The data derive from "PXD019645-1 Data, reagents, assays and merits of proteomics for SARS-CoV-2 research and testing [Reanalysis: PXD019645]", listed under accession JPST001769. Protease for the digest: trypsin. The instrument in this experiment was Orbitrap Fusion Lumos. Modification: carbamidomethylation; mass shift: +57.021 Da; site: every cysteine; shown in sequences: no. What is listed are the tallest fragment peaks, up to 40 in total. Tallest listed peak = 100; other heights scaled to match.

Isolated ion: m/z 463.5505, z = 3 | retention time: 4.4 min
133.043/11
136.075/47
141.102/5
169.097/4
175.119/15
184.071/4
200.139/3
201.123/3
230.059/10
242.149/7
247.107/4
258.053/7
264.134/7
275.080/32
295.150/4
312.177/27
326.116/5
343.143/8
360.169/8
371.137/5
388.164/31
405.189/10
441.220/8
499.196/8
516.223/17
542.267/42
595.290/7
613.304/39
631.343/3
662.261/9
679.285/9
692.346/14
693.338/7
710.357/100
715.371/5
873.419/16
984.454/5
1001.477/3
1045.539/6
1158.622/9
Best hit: CNIQYPATEHR
Confidence: very strong
Elemental formula: C58H89N19O19S
Precursor error: -0.4 ppm
Explained intensity: 85%
Bonds covered: 9 of 10
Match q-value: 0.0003
Residues the ladder does not order: C1-N2
Fragment matches: a1 133.043 | imm(Y) 136.075 | int(PA-CO) 141.102 | int(PA) 169.097 | y1 175.119 | int(IQ) 242.149 | b2-NH3 258.053 | b2 275.080 | y2-NH3 295.150 | y2 312.177 | a3 360.169 | b3-NH3 371.137 | b3 388.164 | y3 441.220 | b4-NH3 499.196 | b4 516.223 | y4 542.267 | y5-H2O 595.290 | y5 613.304 | b5-NH3 662.261 | b5 679.285 | y6-H2O 692.346 | y6 710.357 | y7 873.419 | y8-NH3 984.454 | y8 1001.477